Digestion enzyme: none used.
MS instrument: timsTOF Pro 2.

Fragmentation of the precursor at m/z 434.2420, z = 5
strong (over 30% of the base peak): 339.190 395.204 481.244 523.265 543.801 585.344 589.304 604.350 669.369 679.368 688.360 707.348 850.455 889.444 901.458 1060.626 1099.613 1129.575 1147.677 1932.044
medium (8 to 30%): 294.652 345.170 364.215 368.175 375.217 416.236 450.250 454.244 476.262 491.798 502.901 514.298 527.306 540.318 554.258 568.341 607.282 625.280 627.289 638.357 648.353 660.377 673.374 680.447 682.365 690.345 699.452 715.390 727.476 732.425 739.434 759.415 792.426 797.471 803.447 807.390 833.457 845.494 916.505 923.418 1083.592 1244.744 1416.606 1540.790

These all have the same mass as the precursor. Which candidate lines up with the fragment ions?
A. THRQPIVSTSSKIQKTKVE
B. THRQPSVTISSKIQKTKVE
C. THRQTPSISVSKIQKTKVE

It's B: THRQPSVTISSKIQKTKVE. Matched b and y fragment ions: 9 for A, 11 for B and 9 for C.

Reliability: secure, 99%
Assignments: 345.17: b6-H2O^2+; 375.22: y3; 395.20: b3; 454.24: b8^2+; 476.26: y4; 523.27: b4; 589.30: b11-NH3^2+; 604.35: y5; 690.35: b6-NH3; 707.35: b6; 715.39: y6-NH3; 732.43: y6; 845.49: y7; 889.44: b8-H2O; 1060.63: y9; 1147.68: y10